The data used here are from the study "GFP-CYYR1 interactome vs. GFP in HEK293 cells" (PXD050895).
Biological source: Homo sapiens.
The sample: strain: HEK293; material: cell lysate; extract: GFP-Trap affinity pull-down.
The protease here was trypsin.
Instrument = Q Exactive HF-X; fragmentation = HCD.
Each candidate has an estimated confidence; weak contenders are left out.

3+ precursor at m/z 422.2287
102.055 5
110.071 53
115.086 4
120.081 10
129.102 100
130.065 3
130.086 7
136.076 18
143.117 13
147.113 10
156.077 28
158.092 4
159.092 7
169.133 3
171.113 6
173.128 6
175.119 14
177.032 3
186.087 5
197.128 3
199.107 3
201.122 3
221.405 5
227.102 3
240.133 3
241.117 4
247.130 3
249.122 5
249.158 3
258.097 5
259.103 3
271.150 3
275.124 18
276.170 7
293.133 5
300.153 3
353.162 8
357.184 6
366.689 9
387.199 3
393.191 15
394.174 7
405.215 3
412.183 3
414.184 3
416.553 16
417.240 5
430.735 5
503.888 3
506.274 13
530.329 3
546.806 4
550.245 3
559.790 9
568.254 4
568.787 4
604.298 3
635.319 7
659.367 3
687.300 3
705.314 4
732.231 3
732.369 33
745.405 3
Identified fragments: y1 +R at 175.12, y3 +SM at 393.19, y4 +I at 506.27, y5 +E at 635.32, y6 +P at 732.37, y6++ at 366.69, y7++ +K at 430.74, y9++ +EF at 568.79, b3 +KEF at 405.22, y1-NH3 at 158.09, y9-H2O++ at 559.79, b2-H2O at 240.13, b2-NH3 at 241.12, b3-H2O at 387.20, precursor-NH3+++ at 416.55, imm(E) at 102.06, imm(F) at 120.08
Peptide call: KEFKPEISMR (99%)
Monoisotopic mass: 1263.6645 Da; Precursor mass error: -0.2 ppm; Backbone bonds with an ion: 7 of 9; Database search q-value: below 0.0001; Neutral mass: 1263.664 Da; Order taken from the database: E2-F3, S8-M9